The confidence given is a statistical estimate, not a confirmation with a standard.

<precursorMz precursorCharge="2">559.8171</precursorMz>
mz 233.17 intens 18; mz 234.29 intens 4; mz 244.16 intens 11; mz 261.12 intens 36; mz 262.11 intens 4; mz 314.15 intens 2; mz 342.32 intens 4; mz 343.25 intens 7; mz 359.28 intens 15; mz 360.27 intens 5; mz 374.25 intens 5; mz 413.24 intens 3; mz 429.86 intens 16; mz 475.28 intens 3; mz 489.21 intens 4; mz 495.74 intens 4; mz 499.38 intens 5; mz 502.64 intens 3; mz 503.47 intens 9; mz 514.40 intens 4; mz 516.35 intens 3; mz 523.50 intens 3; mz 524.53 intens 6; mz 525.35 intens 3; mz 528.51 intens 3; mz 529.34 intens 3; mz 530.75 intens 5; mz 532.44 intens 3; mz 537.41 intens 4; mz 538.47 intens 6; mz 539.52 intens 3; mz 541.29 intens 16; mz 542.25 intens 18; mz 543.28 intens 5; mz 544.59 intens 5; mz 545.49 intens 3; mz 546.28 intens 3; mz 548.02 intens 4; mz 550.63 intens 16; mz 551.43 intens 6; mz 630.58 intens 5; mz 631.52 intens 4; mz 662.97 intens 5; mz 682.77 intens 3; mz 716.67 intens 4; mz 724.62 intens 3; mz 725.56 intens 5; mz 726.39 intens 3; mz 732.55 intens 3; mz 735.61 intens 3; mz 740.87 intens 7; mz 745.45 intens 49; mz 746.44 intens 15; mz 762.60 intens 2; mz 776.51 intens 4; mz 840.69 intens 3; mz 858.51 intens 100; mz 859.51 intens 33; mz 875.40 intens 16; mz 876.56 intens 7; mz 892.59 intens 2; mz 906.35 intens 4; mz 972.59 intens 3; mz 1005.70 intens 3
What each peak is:
m/z 244.16: y2
m/z 343.25: y3
m/z 745.45: y7
m/z 858.51: y8
m/z 429.86: y8^2
m/z 503.47: y9^2
m/z 261.12: b2
m/z 374.25: b3
m/z 489.21: b4
m/z 546.28: b5
m/z 776.51: b7
m/z 875.40: b8
m/z 972.59: b9
m/z 529.34: b5-NH3
m/z 233.17: a2
m/z 550.63: precursor-H2O^2
m/z 746.44: y7+i
m/z 859.51: y8+i
m/z 876.56: b8+i
Possible identities: {"IFIN(deam)GMVVPK": "98%"}
Calculated mass: 1117.6206 Da
Error: -0.8 ppm
Matched intensity: 62%
Backbone bonds with an ion: 8 of 9
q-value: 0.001
Neutral mass: 1117.620 Da
Residues whose order the peaks leave open: M6-V7

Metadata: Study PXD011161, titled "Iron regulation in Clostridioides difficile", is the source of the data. Sample from Clostridioides difficile 050-P50-2011. Experimental condition: material: cells (cytoplasmic proteome); genotype: wild type; treatment: high iron; dose: 15 µM iron; time: exponential growth phase; medium: Clostridium difficile minimal medium (CDMM). Peptides were generated by digestion with trypsin. MS instrument: LTQ Orbitrap Elite | fragmentation: CID. Fragment tolerance: 0.5 m/z.